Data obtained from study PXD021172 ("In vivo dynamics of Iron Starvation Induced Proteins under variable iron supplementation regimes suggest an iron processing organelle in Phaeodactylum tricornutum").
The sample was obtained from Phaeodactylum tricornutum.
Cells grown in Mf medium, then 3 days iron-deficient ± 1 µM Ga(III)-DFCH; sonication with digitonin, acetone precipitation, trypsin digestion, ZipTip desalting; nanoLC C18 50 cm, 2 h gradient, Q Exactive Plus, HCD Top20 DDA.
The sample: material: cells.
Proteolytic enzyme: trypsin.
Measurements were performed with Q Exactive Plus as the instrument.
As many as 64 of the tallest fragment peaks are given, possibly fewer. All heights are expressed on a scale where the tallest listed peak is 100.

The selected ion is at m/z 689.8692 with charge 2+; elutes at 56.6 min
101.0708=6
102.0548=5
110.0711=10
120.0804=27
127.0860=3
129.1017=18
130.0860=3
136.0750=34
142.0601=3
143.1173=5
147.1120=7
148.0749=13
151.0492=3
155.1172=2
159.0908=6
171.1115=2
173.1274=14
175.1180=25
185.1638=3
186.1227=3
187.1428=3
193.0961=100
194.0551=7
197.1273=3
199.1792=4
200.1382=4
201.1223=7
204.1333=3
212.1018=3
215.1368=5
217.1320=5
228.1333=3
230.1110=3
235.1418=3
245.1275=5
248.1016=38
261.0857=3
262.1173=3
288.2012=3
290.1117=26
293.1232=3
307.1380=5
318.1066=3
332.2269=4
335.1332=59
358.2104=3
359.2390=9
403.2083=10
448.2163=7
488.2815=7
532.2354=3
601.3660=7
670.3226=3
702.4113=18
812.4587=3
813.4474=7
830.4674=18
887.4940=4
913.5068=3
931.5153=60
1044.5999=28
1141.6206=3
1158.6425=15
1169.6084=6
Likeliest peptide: [+57.0215]-YNITQTIEAIR, 80%
Measured neutral mass: 1377.724 Da
Fragment assignments:
imm. Q 101.0708
imm. E 102.0548
imm. Y 136.0750
y1 175.1180
int(IT-CO) 187.1428
a1 193.0961
int(IT-H2O) 197.1273
int(NI-CO) 200.1382
int(TQ-H2O) 212.1018
int(IT) 215.1368
int(NI) 228.1333
int(TQ) 230.1110
y2 288.2012
a2 307.1380
b2-NH3 318.1066
b2 335.1332
y3 359.2390
b3 448.2163
y4 488.2815
b4-NH3 532.2354
y5 601.3660
y6 702.4113
y7-H2O 812.4587
y7-NH3 813.4474
y7 830.4674
y8-H2O 913.5068
y8 931.5153
y9 1044.5999
y10-NH3 1141.6206
y10 1158.6425